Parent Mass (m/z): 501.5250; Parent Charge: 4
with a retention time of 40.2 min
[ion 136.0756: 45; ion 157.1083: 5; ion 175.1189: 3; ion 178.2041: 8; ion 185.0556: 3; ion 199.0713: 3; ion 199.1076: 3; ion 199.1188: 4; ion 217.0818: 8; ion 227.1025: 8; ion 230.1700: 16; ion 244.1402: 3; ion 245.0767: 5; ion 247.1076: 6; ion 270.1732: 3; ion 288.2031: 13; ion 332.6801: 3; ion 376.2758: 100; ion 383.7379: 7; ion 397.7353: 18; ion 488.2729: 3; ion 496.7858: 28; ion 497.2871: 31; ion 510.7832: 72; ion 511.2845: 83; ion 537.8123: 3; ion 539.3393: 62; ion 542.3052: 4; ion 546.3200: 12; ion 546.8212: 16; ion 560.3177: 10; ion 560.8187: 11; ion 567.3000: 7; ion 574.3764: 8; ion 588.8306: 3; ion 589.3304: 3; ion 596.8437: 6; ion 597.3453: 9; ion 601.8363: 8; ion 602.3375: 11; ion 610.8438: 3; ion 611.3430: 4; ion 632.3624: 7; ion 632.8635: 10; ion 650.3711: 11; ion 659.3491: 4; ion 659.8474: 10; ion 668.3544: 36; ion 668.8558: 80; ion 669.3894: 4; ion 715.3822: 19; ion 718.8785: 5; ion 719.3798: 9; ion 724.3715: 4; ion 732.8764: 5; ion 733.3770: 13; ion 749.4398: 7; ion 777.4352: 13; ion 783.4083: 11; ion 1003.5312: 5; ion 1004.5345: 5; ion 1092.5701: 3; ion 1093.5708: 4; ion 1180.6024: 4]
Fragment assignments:
| m/z | ion |
|---|---|
| 376.2758 | y1+ |
| 539.3393 | y2+ |
| 270.1732 | y2++ |
| 783.4083 | y4+ |
| 244.1402 | b2+ |
| 397.7353 | b7++ |
| 510.7832 | b9++ |
| 560.3177 | b10++ |
| 610.8438 | b11++ |
| 668.3544 | b12++ |
| 732.8764 | b13++ |
| 650.3711 | y3-H2O+ |
| 567.3000 | b5-NH3+ |
| 332.6801 | b6-NH3++ |
| 777.4352 | b7-NH3+ |
| 1003.5312 | b9-NH3+ |
| 601.8363 | b11-H2O++ |
| 659.3491 | b12-H2O++ |
| 659.8474 | b12-NH3++ |
| 199.0713 | int(TD-H2O) |
| 199.1076 | int(PE-CO) |
| 217.0818 | int(TD) |
| 227.1025 | int(PE) |
| 245.0767 | int(DE) |
| 136.0756 | imm Y |
| 230.1700 | whole tag |
| 511.2845 | b9++ 13C |
| 560.8187 | b10++ 13C |
| 602.3375 | b11-H2O++ 13C |
| 611.3430 | b11++ 13C |
| 1004.5345 | b9-NH3+ 13C |
Rank 1: RSPSRPLPEVTDEYK[TMT6plex]
Reliability: 0.99
Next best: none in contention
Modifications: a TMT 6/10/11-plex tag on K15
Mass error: +1.1 ppm
Backbone bonds with an ion: 8 of 14
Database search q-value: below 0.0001
Protein match: Lupus La protein homolog (Ssb, P32067)
Protein positions: 91-105
Taxon: Mus musculus
Neutral mass: 2002.071 Da
Order taken from the database: R1-S2, P3-L7, P8-E9

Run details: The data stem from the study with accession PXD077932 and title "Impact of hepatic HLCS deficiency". The sample was taken from Mus musculus. The sample: run type: fraction series; material: liver; genotype: Hlcs floxed; time: 24 h fasted; tmt mix: eGFP-injected control and iCre-injected Hlcs liver knockout; fraction: 24. The peptides come from proteins digested with trypsin. Mass spectrometer Orbitrap Fusion Lumos, fragmentation HCD.